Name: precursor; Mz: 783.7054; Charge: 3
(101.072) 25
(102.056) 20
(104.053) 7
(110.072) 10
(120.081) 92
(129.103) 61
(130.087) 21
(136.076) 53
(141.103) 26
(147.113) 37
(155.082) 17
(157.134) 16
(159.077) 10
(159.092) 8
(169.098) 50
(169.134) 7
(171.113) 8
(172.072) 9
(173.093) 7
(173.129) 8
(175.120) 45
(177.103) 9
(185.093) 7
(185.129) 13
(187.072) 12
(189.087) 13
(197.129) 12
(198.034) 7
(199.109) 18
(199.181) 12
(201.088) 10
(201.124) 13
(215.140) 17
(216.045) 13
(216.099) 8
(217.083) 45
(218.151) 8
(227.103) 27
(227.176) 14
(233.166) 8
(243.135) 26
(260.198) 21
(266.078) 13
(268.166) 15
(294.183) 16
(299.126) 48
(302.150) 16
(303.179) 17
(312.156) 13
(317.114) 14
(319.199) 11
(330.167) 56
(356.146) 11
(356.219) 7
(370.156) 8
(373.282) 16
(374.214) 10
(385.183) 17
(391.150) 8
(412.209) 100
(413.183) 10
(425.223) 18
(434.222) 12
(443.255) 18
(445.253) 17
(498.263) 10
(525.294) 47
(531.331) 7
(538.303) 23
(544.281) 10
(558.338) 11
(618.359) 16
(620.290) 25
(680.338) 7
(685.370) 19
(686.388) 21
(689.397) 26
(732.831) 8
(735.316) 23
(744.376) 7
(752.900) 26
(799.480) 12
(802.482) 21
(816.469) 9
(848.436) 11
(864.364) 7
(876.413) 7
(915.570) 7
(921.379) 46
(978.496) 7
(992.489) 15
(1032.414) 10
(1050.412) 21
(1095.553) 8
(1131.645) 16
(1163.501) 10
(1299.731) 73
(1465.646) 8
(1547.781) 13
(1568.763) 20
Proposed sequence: SELLLAEEPGFLEGEDGEDTAK
Confidence: very strong, 99%
Chemical formula: C101H157N23O41 | Calculated mass: 2348.0907 Da | Matched intensity: 32% | Cleavages seen: 14 of 21 | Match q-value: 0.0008 | Protein match: WD repeat-containing protein 46 (WDR46, O15213) | Position in protein: 149-170 | Protein's organism: Homo sapiens | Neutral mass: 2348.094 Da
Assignments: 147.113 y1, 218.151 y2, 319.199 y3, 434.222 y4, 620.290 y6, 735.316 y7, 864.364 y8, 921.379 y9, 1050.412 y10, 1163.501 y11, 732.831 y14²⁺, 217.083 b2, 330.167 b3, 443.255 b4, 129.103 y1-H2O, 130.087 y1-NH3, 201.124 y2-NH3, 1032.414 y10-H2O, 312.156 b3-H2O, 189.087 a2, 302.150 int. PGF, 356.146 int. EEP, 356.219 int. ELL, 544.281 int. PGFLE, 102.056 imm. E, 120.081 imm. F

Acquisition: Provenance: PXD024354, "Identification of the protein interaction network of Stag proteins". The sample originates from Homo sapiens. The sample: strain: HCT116 RAD21-mAID-mClover OsTIR1; material: chromatin-bound protein immunoprecipitate. The digest was prepared with trypsin. The spectra were recorded on Q Exactive. Multiply charged fragments may be listed at their singly charged m/z, since the data were charge-deconvoluted.